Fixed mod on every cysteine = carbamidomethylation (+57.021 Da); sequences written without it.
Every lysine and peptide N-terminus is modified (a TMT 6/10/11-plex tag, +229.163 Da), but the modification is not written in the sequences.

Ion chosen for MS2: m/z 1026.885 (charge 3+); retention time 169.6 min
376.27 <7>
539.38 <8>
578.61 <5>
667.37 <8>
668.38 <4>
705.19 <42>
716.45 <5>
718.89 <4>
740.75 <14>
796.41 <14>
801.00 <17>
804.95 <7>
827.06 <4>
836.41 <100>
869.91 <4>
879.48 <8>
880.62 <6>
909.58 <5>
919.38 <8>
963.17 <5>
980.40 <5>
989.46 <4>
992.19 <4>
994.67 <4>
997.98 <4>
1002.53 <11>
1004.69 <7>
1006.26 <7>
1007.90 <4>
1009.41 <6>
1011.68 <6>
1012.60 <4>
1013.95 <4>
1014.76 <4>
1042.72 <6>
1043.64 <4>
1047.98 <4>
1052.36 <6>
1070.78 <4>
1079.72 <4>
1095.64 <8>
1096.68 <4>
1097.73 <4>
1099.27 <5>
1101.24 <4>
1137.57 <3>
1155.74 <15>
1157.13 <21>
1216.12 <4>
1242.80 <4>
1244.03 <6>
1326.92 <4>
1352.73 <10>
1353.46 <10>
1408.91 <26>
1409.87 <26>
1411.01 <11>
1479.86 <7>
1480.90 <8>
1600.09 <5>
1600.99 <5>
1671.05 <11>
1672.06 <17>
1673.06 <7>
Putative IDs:
1. LFLIYYISTQQAPSEADLEQYK (99%)
Calculated mass: 3077.6367 Da
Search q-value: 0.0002
Protein: Sec1 family domain-containing protein 1 (SCFD1, Q8WVM8)
Location: 456-477
Species: Homo sapiens
Precursor neutral mass: 3077.633 Da
Peaks accounted for: 376.27: y1 | 539.38: y2 | 667.37: y3 | 668.38: y3 iso1 | 705.19: y10^2 | 716.45: b4 | 740.75: y11^2 | 796.41: y4 | 827.06: b12-H2O^2 | 836.41: b12^2 | 879.48: b5 | 909.58: y5 | 1042.72: b6 | 1043.64: b6 iso1 | 1095.64: y7 | 1096.68: y7 iso1 | 1155.74: b7 | 1242.80: b8 | 1408.91: y10 | 1409.87: y10 iso1 | 1479.86: y11 | 1600.09: b11 | 1600.99: b11 iso1 | 1671.05: b12

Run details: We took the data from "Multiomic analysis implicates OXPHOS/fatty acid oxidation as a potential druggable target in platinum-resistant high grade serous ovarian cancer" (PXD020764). Derived from Homo sapiens. Cell lysates digested, acetyl-lysine peptides enriched with an antibody, TMT-10plex labelled with a pooled bridge channel, analysed by LC-MS/MS on an Orbitrap Fusion. Sample conditions: material: cells; health: high grade serous ovarian cancer; extract: acetyl-lysine peptide enrichment (acetylome); multiplexed conditions: cell line pairs (platinum-sensitive and resistant), carboplatin 8 h, 24 h or vehicle, plus bridge channel. Protease: trypsin. Instrument: Orbitrap Fusion, CID. Fragments were measured at unit resolution, so match them within 0.5 m/z.